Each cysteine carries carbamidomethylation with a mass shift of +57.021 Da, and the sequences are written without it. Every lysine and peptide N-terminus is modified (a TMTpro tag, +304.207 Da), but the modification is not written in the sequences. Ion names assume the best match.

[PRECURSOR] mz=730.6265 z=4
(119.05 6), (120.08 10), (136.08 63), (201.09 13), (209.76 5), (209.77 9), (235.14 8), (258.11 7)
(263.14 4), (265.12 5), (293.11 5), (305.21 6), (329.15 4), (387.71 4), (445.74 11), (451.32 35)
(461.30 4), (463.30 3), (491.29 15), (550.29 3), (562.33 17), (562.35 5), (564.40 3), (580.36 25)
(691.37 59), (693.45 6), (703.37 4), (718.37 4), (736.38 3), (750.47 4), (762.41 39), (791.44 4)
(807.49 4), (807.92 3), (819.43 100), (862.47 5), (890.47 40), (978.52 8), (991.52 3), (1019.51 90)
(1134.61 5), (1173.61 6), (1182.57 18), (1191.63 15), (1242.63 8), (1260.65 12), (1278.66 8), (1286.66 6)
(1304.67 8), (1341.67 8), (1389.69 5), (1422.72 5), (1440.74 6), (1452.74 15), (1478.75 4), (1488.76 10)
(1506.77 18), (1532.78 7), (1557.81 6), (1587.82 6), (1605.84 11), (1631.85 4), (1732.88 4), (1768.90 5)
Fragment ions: no assignments
Candidates, best first: no reliable match
Neutral mass: 2918.477 Da

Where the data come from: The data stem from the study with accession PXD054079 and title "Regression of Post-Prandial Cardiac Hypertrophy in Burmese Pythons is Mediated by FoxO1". Derived from Python bivittatus. Experimental condition: material: heart ventricle tissue; mixed: pooled feeding timepoints (TMT multiplex). Proteins were subjected to digestion with trypsin. Instrument = Q Exactive HF-X. The software merged each recognised isotope cluster into one peak at charge 1.